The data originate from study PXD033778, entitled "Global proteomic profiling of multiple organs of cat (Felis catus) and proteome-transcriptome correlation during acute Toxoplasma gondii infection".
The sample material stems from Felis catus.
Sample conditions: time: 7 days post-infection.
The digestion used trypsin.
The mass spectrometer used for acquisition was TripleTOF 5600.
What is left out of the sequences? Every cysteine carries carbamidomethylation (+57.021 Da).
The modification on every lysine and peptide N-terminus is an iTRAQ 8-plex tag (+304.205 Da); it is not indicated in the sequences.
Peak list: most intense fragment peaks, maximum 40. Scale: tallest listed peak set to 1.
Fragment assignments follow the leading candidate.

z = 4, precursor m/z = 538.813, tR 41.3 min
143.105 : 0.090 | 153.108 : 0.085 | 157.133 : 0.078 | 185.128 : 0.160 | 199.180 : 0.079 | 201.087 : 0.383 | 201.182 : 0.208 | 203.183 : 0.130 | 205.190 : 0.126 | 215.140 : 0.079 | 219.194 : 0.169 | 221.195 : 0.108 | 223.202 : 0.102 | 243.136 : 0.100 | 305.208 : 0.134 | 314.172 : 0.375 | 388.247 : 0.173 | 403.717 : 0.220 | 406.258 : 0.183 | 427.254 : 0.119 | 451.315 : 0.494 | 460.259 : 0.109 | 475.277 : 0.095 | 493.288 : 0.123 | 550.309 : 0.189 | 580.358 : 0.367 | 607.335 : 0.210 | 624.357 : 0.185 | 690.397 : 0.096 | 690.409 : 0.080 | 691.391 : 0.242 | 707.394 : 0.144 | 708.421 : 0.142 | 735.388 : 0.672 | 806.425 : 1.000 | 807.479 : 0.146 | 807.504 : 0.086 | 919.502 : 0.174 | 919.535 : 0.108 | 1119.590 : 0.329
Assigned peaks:
b6	806.425
b5	735.388
y1	451.315
internal AE	201.087
y2	580.358
b9	1119.590
y3-NH3	691.391
b4	607.335
b3	550.309
b1	406.258
b7	919.502
internal AL	185.128
y4	807.479
a5	707.394
y3	708.421
cleaved tag	305.208
b2	493.288
internal LAEL	427.254
b2-H2O	475.277
y3-H2O	690.409
internal AL-CO	157.133
Match: TSGGQALAELIVQEK
Chance of being right: 0.99
Bonds covered: 12 of 14; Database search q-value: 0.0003; From protein: Myosin binding protein C3 (MYBPC3, A0ABI7YZK1); Location: 527-541; Observed mass: 2151.223 Da; Order not fixed by the main ion series: A8-E9